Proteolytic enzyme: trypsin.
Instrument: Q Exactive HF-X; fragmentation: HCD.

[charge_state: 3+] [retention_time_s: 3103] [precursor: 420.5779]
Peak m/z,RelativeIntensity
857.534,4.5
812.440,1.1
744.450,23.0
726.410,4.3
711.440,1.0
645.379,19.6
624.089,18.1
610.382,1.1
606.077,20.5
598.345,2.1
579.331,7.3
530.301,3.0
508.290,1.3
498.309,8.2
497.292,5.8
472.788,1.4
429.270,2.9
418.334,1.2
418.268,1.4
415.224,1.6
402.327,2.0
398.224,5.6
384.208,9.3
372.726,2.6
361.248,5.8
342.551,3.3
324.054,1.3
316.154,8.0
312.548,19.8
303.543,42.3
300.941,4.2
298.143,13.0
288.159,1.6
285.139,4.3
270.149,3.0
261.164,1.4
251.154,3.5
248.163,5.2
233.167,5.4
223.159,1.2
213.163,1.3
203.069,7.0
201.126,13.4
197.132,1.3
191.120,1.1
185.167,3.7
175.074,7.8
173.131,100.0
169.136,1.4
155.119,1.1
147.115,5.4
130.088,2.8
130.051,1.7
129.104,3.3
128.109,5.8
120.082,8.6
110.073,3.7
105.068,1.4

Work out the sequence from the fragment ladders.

The precursor appears at m/z 420.5779 with charge 3+; its neutral mass is 1258.712 Da.

Reading the y ions from the C-terminus, with water plus a proton (19.018) as the start:
y1 147.115: +128.097 = K
y2 248.163: +101.048 = T
y3 361.248: +113.085 = L/I
y4 498.309: +137.061 = H
y5 645.379: +147.070 = F
y6 744.450: +99.071 = V
y7 857.534: +113.084 = L/I
Remaining mass between the last y ion and MH+: 402.19 = an unassigned stretch

Series: b; read from: N-terminus; start: a proton (1.007):
b2 201.126: +200.119 = maybe L/I + S, or T + V; order not shown
b3 316.154: +115.028 = D

From b 316.154, y 857.534 and the neutral mass: 87.04 = S

These singly charged ions give only part of the sequence: [200.119]DSLVFHLTK. L = Leu or Ile.

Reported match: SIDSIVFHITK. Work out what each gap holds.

SI weighs 200.116, for the gap of 200.119.
Total: 1258.692 Da calculated, 1258.712 Da from the precursor.

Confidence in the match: 0.99
Explained peaks: 173.131 -> a2, 744.450 -> y6, 645.379 -> y5, 201.126 -> b2, 298.143 -> b3-H2O, 384.208 -> internal VFH, 120.082 -> imm F, 498.309 -> y4, 316.154 -> b3, 175.074 -> internal DS-CO, 203.069 -> internal DS, 361.248 -> y3, 497.292 -> internal IVFH, 398.224 -> internal FHI, 147.115 -> y1, 248.163 -> y2, 857.534 -> y7, 285.139 -> internal FH, 110.073 -> imm H, 185.167 -> internal IV-CO, 251.154 -> internal HI, 129.104 -> y1-H2O, 530.301 -> y9++, 429.270 -> y7++, 130.088 -> y1-NH3, 372.726 -> y6++, 288.159 -> a3, 415.224 -> internal DSIV, 472.788 -> y8++, 213.163 -> internal IV, 223.159 -> internal HI-CO